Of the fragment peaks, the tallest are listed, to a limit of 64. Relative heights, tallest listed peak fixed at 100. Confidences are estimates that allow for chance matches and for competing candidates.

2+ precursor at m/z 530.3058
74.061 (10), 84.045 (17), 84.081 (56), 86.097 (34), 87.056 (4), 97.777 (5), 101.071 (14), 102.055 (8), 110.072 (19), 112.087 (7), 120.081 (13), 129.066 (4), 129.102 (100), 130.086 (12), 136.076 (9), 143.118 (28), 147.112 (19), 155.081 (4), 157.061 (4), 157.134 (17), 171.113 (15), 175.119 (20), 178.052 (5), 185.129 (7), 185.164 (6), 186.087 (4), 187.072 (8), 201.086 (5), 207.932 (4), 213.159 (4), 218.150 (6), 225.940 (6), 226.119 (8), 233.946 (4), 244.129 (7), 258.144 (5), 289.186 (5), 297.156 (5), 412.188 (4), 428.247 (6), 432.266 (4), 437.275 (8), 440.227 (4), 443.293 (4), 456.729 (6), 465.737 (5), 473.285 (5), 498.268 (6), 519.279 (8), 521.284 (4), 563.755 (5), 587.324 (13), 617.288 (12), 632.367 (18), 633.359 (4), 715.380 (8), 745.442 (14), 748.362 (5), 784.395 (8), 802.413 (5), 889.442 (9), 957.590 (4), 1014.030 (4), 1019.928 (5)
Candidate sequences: {"ADKILTEAAK": "99%"}
Modified residues: none | Molecular formula: C46H82N12O16 | Precursor mass error: -0.1 ppm | Intensity explained: 49% | Bonds covered: 7 of 9 | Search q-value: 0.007 | From protein: DNA repair protein RAD51 homolog 1 (Rad51, Q08297) | Species: Mus musculus | Precursor neutral mass: 1058.597 Da
Explained peaks: y1 at 147.11, y2 at 218.15, y3 at 289.19, y5 at 519.28, y6 at 632.37, y7 at 745.44, y8^2+ at 437.28, b2 at 187.07, b4 at 428.25, y1-18 at 129.10, y1-17 at 130.09, b3-18 at 297.16, imm. T at 74.06, imm. E-18 at 84.05, imm. K-17 at 84.08, imm. L/I at 86.10, imm. E at 102.06

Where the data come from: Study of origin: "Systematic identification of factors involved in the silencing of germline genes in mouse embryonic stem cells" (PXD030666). Taxonomy: Mus musculus. The study seeks factors that silence germline genes in mouse embryonic stem cells, using a genome-wide CRISPR knockout screen with a Dazl-GFP reporter. For proteomics, endogenous USP7 was immunoprecipitated from wild-type and Usp7-knockout embryonic stem cells in three independent experiments. The knockout cells serve as the negative control for identifying USP7 interactors. The sample: material: embryonic stem cells; genotype: Usp7 knockout; treatment: anti-USP7 immunoprecipitation; extract: USP7 immunoprecipitate. Protein digestion was performed with trypsin. The peptides were measured on Q Exactive Plus.